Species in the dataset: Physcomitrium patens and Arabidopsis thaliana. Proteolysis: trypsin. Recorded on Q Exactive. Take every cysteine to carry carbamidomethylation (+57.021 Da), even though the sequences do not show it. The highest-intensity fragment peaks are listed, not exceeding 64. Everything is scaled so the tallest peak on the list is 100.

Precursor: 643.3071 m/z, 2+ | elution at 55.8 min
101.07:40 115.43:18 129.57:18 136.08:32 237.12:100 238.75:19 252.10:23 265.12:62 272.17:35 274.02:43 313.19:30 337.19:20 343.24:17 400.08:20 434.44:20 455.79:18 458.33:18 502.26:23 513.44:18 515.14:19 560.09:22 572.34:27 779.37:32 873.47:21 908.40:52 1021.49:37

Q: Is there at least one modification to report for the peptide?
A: No, there is none to report.

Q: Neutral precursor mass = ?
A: Mass (neutral) 1284.600 Da, computed as (m/z − 1.00728) × 2.

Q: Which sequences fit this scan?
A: TYIENYTEPR
Confidence: high, 99%

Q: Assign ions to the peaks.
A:
272.17,y2
502.26,y4
779.37,y6
1021.49,y8
265.12,b2
237.12,a2
136.08,imm(Y)

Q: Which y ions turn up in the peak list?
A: y2, y4, y6 and y8.

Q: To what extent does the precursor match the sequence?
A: Computed m/z 643.3066, giving +0.8 ppm error.